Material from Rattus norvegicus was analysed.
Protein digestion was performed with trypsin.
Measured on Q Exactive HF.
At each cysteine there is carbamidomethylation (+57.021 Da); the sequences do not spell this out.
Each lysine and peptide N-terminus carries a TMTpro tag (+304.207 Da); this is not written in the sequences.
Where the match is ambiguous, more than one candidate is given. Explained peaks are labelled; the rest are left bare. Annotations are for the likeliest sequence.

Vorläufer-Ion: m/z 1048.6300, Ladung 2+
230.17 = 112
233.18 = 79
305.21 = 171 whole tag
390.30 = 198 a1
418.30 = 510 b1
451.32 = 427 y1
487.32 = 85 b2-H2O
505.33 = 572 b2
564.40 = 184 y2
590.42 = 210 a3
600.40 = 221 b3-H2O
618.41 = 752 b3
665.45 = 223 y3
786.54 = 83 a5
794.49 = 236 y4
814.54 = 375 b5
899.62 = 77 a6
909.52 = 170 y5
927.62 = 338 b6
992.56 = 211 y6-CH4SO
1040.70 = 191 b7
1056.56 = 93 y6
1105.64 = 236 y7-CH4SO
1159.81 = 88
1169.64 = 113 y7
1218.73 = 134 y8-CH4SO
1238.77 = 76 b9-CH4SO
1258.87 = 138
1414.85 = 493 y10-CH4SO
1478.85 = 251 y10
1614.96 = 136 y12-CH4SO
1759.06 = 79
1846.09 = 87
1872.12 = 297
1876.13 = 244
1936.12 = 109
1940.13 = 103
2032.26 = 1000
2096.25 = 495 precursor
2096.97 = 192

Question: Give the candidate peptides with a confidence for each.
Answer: ISLPVILM(ox)DETLK (0.99)

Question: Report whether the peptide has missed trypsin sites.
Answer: No missed cleavages.